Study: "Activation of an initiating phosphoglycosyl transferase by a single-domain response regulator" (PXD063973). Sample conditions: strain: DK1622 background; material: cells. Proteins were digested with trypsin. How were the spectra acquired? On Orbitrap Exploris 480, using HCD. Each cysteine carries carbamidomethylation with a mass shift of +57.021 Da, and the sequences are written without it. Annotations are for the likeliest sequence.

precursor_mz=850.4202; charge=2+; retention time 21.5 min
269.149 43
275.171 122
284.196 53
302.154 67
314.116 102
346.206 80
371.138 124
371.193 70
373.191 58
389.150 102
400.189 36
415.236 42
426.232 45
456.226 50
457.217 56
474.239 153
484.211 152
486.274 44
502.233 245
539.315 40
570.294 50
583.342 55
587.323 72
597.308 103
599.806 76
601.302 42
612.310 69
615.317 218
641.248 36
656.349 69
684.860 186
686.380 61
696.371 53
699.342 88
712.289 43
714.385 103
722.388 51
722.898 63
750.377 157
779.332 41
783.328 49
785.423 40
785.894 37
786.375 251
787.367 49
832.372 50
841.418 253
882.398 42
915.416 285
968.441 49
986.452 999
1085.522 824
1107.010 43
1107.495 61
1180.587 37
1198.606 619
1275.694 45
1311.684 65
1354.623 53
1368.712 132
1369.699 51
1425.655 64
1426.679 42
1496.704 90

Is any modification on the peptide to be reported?
Nope.

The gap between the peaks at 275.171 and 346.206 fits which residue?
The difference is 71.035, which corresponds to alanine (A), residue mass 71.037.

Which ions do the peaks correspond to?
y3+ (275.171) | y4+ (346.206) | y6+ (612.310) | y7+ (699.342) | y8+ (786.375) | y9+ (915.416) | y10+ (986.452) | y11+ (1085.522) | y12+ (1198.606) | y12++ (599.806) | y13+ (1311.684) | y13++ (656.349) | y14+ (1368.712) | y14++ (684.860) | y15++ (750.377) | y16++ (785.894) | b4+ (389.150) | b5+ (502.233) | b6+ (615.317) | b7+ (714.385) | b8+ (785.423) | b13+ (1354.623) | b14+ (1425.655) | b15+ (1496.704) | y10-H2O+ (968.441) | y12-H2O+ (1180.587) | b3-H2O+ (314.116) | b4-H2O+ (371.138) | b6-H2O+ (597.308) | b7-H2O+ (696.371) | a5+ (474.239) | a6+ (587.323) | precursor-H2O++ (841.418) | int. GLL (284.196) | int. MGL (302.154) | int. AMGL (373.191) | int. MGLL (415.236)

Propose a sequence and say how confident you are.
1) EAMGLLVAESSHEAAGK 99%

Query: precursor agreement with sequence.
We calculate m/z 850.4196, so the error is +0.7 ppm.

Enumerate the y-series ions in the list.
y3, y4, y6, y7, y8, y9, y10, y11, y12, y13, y14, y15 and y16.